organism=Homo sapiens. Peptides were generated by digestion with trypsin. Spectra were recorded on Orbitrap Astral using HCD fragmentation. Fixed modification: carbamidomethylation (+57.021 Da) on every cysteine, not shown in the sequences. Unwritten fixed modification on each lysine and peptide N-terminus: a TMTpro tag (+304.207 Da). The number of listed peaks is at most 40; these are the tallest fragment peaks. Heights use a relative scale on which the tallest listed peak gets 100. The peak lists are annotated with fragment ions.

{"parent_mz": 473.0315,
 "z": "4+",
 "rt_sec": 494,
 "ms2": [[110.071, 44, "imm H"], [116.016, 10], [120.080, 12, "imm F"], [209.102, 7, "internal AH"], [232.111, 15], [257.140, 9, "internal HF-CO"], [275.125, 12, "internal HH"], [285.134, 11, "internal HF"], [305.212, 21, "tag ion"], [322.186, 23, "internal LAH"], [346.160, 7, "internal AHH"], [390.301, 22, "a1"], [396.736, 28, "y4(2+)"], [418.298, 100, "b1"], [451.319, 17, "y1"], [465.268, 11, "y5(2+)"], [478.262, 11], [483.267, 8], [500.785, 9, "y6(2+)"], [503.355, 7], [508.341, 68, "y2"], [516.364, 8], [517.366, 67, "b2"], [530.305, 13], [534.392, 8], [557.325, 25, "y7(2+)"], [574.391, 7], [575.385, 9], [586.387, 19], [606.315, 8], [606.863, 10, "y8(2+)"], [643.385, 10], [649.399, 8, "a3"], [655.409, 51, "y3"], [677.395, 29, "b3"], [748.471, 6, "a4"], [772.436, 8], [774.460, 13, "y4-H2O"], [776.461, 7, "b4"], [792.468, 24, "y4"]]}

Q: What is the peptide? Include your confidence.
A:
* LVCVLAHHFGK [almost certain]

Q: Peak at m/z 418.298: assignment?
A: m/z 418.298 corresponds to b1, i.e. the first residue (L), charge 1+.

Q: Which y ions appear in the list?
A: y1, y2, y3, y4, y5, y6, y7 and y8.

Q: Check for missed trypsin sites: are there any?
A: No missed sites.